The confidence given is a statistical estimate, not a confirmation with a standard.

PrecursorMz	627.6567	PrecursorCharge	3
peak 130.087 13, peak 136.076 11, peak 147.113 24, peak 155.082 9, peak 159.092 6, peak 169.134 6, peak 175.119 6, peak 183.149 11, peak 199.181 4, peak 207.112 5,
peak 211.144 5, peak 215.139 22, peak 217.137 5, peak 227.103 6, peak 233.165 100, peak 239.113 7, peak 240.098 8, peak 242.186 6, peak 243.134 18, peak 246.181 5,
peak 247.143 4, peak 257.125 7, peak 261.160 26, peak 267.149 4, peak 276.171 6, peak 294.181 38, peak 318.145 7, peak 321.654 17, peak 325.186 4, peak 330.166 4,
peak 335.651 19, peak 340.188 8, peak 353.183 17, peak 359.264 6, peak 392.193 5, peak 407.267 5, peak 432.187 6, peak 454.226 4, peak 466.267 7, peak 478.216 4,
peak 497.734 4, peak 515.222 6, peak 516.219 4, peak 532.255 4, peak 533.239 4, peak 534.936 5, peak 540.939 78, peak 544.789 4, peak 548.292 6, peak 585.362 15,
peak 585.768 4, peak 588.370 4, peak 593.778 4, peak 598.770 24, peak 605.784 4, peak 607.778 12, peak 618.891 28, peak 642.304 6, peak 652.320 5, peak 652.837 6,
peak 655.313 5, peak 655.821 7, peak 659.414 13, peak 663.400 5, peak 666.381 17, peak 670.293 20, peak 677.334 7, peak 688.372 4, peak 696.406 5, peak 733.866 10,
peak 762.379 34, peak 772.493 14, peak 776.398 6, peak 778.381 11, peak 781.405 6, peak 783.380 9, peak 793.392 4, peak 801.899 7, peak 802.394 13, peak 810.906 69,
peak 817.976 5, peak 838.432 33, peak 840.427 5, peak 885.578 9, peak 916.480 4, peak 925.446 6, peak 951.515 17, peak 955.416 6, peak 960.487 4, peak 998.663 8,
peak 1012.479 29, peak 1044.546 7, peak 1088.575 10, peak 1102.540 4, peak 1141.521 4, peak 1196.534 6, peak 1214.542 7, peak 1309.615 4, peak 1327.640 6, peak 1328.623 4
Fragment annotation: 147.113 y(1) +K, 294.181 y(2) +F, 407.267 y(3) +I, 666.381 y(6) +TGT, 781.405 y(7) +D, 838.432 y(8) +G, 951.515 y(9) +L, 1088.575 y(10) +H, 544.789 y(10)++, 733.866 y(13)++ +YNT, 762.379 y(14)++ +G, 810.906 y(15)++ +P, 540.939 y(15)+++, 261.160 b(2) +FL, 793.392 b(7), 130.087 y(1)-NH3, 276.171 y(2)-H2O, 801.899 y(15)-H2O++, 802.394 y(15)-NH3++, 233.165 a(2), 318.145 internal-PGY, 432.187 internal-PGYN, 516.219 internal-YNTH, 533.239 internal-PGYNT, 670.293 internal-PGYNTH, 136.076 Y immonium
Candidate: FLPGYNTHLGDTGTIFK
How sure: 99%
Chemical formula: C88H129N21O25 | Share of listed intensity explained: 49% | Bond coverage: 11 of 16 | Species: Psylliodes chrysocephalus | Precursor neutral mass: 1879.948 Da | Stretches of unproven order: F1-L2, Y5-T7, T12-T14

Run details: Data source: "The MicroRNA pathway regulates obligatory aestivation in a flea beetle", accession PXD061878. The biological source of the sample is Psylliodes chrysocephalus. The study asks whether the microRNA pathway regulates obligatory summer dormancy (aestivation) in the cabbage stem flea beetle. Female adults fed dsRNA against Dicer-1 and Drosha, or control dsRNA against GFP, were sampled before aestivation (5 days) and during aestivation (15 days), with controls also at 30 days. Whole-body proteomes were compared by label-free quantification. The sample: material: whole body, adult females (pool of 4). The proteins had been digested by trypsin. MS2 spectra: HCD, acquired on Q Exactive.